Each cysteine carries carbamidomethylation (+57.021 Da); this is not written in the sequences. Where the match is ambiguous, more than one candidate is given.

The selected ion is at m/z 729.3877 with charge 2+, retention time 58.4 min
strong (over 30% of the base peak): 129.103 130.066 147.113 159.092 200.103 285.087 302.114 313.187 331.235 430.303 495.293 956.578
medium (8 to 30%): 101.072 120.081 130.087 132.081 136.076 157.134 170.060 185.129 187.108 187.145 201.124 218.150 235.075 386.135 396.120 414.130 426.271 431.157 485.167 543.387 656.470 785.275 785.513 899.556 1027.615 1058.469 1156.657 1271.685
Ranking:
1) WDEAGNEIIVLAK (very high)
Calculated monoisotopic mass: 1456.7562 Da | Matched intensity: 53% | Neutral mass: 1456.761 Da | Residues the ladder does not order: none
Fragment ions: 147.11 y1, 218.15 y2, 331.24 y3, 430.30 y4, 543.39 y5, 656.47 y6, 785.51 y7, 899.56 y8, 956.58 y9, 1027.62 y10, 1156.66 y11, 1271.69 y12, 302.11 b2, 431.16 b3, 129.10 y1-H2O, 130.09 y1-NH3, 201.12 y2-NH3, 785.28 b7-NH3, 157.13 LA-CO internal, 185.13 LA internal, 159.09 imm(W)

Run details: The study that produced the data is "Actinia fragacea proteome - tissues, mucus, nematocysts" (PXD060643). Material from Actinia fragacea was analysed. Digestion: trypsin. The measurements used Q Exactive HF as the mass spectrometer and HCD for fragmentation.